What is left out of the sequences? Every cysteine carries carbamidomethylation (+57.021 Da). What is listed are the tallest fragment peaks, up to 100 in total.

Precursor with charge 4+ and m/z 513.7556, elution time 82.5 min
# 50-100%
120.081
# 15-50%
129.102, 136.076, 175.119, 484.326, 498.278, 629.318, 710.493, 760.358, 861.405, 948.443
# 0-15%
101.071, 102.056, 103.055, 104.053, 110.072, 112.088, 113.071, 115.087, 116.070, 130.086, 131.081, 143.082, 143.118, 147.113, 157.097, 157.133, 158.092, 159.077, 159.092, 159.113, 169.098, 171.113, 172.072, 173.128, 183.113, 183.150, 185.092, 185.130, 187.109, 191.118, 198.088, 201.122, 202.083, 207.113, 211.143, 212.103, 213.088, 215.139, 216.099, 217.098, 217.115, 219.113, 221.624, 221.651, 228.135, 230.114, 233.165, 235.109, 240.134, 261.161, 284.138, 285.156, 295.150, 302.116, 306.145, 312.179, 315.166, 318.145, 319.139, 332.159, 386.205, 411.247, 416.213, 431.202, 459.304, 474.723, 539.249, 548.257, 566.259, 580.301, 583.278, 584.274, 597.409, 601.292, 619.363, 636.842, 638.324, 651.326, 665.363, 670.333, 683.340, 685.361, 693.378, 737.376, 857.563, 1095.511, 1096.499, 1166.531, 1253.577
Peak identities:
175.119 y1 +R
312.179 y2 +H
411.247 y3 +V
498.278 y4 +S
629.318 y5 +M
760.358 y6 +M
861.405 y7 +T
431.202 y7(2+)
948.443 y8 +S
474.723 y8(2+)
1095.511 y9 +F
548.257 y9(2+)
1166.531 y10 +A
1253.577 y11 +S
201.122 b2 +LS
315.166 b3 +N
416.213 b4 +T
601.292 b6 +QG
158.092 y1-17
295.150 y2-17
539.249 y9-18(2+)
183.113 b2-18
583.278 b6-18
584.274 b6-17
683.340 b7-17
173.128 a2
129.102 internal GV-28
131.081 internal SA-28
157.097 internal GV
159.077 internal SA
159.113 internal VS-28
169.098 internal VS-18
187.109 internal VS
191.118 internal AF-28
198.088 internal NT-18
202.083 internal SN
207.113 internal FS-28
212.103 internal TQ-18
216.099 internal NT
217.098 internal FS-18
219.113 internal AF
230.114 internal TQ
235.109 internal FS
285.156 internal QGV
306.145 internal SAF
386.205 internal TQGV
101.071 imm(Q)
104.053 imm(M)
110.072 imm(H)
112.088 imm(R-17)
120.081 imm(F)
Proposed peptide: LSNTQGVVSAFSTMMSVHR, 0.99
Elemental formula: C86H142N26O28S2 | Precursor error: +0.2 ppm | Matched intensity: 64% | Bond coverage: 15 of 18 | Protein: ATP synthase peripheral stalk subunit OSCP, mitochondrial (ATP5PO, P48047) | Position in protein: 118-136 | Organism: Homo sapiens | Order taken from the database: L1-S2, Q5-G6

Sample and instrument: Sample from Homo sapiens. Sample conditions: material: colon tissue; method: LC-MS/MS, Q Exactive HF. Protease used: trypsin. Fragmented by HCD.